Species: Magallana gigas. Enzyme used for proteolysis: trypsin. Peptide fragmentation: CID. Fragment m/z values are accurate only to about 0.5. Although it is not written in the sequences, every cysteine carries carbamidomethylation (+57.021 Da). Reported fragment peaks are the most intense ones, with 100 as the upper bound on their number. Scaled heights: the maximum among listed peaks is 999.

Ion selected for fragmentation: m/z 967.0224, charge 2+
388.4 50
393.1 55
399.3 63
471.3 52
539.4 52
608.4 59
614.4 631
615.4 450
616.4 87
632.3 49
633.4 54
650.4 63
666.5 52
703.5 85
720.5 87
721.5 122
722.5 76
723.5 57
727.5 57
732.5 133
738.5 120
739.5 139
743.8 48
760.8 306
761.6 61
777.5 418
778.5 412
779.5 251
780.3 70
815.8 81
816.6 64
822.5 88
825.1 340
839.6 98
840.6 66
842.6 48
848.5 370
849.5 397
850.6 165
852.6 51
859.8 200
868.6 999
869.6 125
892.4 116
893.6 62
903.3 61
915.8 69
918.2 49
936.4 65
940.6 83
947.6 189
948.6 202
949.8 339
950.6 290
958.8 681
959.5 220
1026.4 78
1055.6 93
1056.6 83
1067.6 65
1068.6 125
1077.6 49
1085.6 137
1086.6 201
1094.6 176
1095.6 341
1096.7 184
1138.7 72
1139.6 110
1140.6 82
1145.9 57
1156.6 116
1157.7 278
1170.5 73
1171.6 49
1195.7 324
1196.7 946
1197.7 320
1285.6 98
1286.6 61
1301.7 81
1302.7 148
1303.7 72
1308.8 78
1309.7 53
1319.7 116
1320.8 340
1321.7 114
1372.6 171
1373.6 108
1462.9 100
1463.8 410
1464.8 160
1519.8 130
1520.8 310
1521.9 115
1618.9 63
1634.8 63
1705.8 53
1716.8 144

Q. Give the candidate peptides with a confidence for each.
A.
  VVSQGPGLTFVAYPEAVAK: 99%

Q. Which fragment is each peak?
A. y4 = 388.4, b5 = 471.3, b7-NH3 = 608.4, y6 = 614.4, b8-H2O = 720.5, b8-NH3 = 721.5, b8 = 738.5, y15²⁺ = 760.8, y7 = 777.5, b9-NH3 = 822.5, b9 = 839.6, b9 13C = 840.6, y8 = 848.5, y9 = 947.6, b11-H2O = 1067.6, b11-NH3 = 1068.6, y10-NH3 = 1077.6, b11 = 1085.6, y10 = 1094.6, b12-H2O = 1138.7, b12-NH3 = 1139.6, b12-NH3 13C = 1140.6, b12 = 1156.6, y11 = 1195.7, b13-H2O = 1301.7, b13-NH3 = 1302.7, b13-NH3 13C = 1303.7, y12 = 1308.8, y12 13C = 1309.7, b13 = 1319.7, y14 = 1462.9, y15 = 1519.8

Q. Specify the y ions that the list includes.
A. y4, y6, y7, y8, y9, y10, y11, y12, y14 and y15.

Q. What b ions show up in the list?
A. b5, b8, b9, b11, b12 and b13.

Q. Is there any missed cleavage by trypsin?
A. No missed cleavages.